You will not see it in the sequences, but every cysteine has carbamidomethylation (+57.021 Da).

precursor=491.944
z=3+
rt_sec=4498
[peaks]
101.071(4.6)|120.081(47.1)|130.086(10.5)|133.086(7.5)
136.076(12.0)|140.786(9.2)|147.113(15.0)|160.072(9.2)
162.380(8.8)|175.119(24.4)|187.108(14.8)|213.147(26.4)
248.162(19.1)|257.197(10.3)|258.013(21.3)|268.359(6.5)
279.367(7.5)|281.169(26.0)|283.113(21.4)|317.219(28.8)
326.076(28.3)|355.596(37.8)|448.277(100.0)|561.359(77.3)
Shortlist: {"SVEDIQQLISLTK": "strong"}
PTMs: none; Formula: C64H112N16O23; Calculated monoisotopic mass: 1472.8086 Da; Explained intensity: 42%; Bond coverage: 5 of 12; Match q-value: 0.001; Species: Chlamydomonas reinhardtii; Observed mass: 1472.810 Da; Order not fixed by the main ion series: S1-V2, E3-L8, S10-L11
Labelled peaks: 147.113 is y1 | 248.162 is y2 | 448.277 is y4 | 561.359 is y5 | 187.108 is b2 | 130.086 is y1-NH3 | 101.071 is Imm-Q

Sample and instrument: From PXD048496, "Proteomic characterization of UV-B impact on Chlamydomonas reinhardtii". The sample derives from Chlamydomonas reinhardtii. Cells disrupted with glass beads; membrane-enriched pellet solubilized in SDS/Laemmli, stacked in NuPAGE gel, in-gel trypsin digestion; nanoLC-MS/MS on a C18 column with 120-min gradient, Q Exactive HF, label-free. The sample: material: cells, membrane-enriched pellet; treatment: control (UV-B blocked); time: 16 h; medium: High Salt Medium. The sample was digested using trypsin. Which instrument? Q Exactive HF.